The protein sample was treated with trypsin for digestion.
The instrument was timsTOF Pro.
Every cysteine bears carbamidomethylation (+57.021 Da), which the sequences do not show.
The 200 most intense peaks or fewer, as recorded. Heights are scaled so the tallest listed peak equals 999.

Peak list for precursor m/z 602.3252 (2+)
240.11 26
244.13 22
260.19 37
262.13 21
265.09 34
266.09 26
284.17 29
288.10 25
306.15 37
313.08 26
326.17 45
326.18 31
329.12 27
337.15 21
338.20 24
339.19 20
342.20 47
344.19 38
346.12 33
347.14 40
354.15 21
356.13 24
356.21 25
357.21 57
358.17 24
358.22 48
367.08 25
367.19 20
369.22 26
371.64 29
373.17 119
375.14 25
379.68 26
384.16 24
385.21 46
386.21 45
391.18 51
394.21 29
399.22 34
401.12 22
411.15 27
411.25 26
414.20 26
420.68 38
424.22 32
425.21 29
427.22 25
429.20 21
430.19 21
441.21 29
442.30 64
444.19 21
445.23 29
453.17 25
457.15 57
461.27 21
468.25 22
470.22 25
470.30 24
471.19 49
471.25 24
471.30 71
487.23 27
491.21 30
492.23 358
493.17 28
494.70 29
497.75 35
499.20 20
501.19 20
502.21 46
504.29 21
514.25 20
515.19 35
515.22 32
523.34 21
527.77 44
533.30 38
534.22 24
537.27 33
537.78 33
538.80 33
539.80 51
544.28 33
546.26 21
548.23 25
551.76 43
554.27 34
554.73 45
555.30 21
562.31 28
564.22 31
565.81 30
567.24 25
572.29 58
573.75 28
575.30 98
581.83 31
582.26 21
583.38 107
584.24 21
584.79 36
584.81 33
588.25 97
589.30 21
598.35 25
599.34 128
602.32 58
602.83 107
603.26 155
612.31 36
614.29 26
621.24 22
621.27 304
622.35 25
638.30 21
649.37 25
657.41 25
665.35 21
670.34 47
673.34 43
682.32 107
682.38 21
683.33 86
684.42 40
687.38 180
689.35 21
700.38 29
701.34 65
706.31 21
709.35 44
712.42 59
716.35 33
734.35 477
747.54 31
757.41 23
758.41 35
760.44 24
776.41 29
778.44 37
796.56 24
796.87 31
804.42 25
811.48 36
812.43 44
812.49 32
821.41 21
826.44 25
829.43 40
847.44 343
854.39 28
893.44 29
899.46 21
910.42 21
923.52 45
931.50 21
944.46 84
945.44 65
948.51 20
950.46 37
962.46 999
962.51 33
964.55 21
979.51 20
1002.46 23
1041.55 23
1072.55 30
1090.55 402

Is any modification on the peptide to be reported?
The answer is no.

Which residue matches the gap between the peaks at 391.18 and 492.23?
The two peaks differ by 101.05; this matches threonine (T), residue mass 101.05.

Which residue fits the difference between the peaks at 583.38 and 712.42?
The observed gap, 129.04, agrees with the residue mass of glutamate (E), 129.04.

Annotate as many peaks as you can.
391.18 = y3 | 492.23 = y4 | 621.27 = y5 | 734.35 = y6 | 847.44 = y7 | 424.22 = y7^2 | 962.46 = y8 | 1090.55 = y9 | 357.21 = b3 | 470.30 = b4 | 583.38 = b5 | 712.42 = b6 | 373.17 = y3-18 | 716.35 = y6-18 | 829.43 = y7-18 | 944.46 = y8-18 | 945.44 = y8-17 | 1072.55 = y9-18 | 537.27 = y9-17^2 | 442.30 = a4 | 342.20 = internal DIL | 346.12 = internal TED

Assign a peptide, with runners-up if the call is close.
LKDILETEDK - very high

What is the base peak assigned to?
The signal at m/z 962.46 is annotated y8: the last 8 residues (DILETEDK), charge 1+.